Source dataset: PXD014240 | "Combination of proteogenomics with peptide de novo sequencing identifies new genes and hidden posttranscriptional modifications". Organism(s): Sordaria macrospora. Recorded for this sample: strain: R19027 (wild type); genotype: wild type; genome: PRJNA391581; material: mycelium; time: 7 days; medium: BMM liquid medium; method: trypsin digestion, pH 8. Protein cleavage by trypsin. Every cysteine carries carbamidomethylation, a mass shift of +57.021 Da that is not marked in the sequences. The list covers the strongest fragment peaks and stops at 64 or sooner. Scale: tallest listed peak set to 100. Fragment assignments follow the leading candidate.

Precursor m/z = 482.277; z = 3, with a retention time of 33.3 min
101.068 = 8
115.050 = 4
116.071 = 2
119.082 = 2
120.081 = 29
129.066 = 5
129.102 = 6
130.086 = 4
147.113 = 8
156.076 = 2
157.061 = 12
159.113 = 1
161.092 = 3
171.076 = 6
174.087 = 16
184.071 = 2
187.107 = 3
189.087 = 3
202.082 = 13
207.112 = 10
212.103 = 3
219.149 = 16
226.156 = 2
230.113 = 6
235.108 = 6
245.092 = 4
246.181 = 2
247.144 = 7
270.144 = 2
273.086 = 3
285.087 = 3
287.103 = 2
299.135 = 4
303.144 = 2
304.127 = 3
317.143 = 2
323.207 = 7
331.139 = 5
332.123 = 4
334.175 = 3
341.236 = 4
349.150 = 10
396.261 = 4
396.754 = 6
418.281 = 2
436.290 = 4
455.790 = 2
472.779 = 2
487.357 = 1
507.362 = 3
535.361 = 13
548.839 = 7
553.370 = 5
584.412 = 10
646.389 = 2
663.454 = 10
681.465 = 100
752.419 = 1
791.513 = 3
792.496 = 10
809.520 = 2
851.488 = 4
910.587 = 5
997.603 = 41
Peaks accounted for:
147.113	y(1)
246.181	y(2)
487.357	y(4)
584.412	y(5)
681.465	y(6)
341.236	y(6)(2+)
809.520	y(7)
455.790	y(8)(2+)
997.603	y(9)
548.839	y(10)(2+)
202.082	b(2)
349.150	b(3)
129.102	y(1)-H2O
130.086	y(1)-NH3
792.496	y(7)-NH3
396.754	y(7)-NH3(2+)
184.071	b(2)-H2O
331.139	b(3)-H2O
332.123	b(3)-NH3
174.087	a(2)
159.113	VS-CO internal
161.092	ST-CO internal
171.076	ST-H2O internal
187.107	VS internal
189.087	ST internal
207.112	SF-CO internal
212.103	TQ-H2O internal
219.149	FV-CO internal
226.156	PK internal
230.113	TQ internal
235.108	SF internal
247.144	FV internal
299.135	STQ-H2O internal
317.143	STQ internal
323.207	PPK internal
334.175	SFV internal
436.290	PPKL internal
535.361	PPKLV internal
120.081	immonium F
Match: NSFVSTQPPKLVK 99%
Share of listed intensity explained: 80% | Residues the ladder does not order: N1-S2, K10-L11